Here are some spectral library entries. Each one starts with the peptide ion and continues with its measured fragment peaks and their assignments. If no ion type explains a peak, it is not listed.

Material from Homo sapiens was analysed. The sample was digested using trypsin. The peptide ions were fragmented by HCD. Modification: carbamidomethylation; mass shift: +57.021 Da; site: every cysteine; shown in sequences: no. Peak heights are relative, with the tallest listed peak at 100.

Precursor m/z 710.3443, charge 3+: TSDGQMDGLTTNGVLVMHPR
101.07 = 13 imm(Q)
110.07 = 23 imm(H)
161.09 = 44 a_2
171.08 = 13 b_2-H2O
175.12 = 10 y_1
189.09 = 38 b_2
272.17 = 46 y_2
286.10 = 18 b_3-H2O
301.11 = 14 internal DGQ
304.11 = 12 b_3
376.72 = 15 y_6++
409.23 = 36 y_3
471.18 = 11 b_5-H2O
489.19 = 15 b_5
540.27 = 64 y_4
612.83 = 20 y_11++
639.34 = 71 y_5
697.88 = 24 y_13++
698.38 = 25 y_13++ isotope
752.42 = 100 y_6
755.40 = 37 y_14++
820.92 = 51 y_15++
851.50 = 10 y_7
876.44 = 10 y_16-NH3++
908.51 = 34 y_8
913.46 = 21 y_17++
970.97 = 27 y_18++
971.47 = 47 y_18++ isotope
1022.56 = 24 y_9
1123.61 = 22 y_10
1224.65 = 21 y_11
1278.53 = 10 b_13
ID confidence: very strong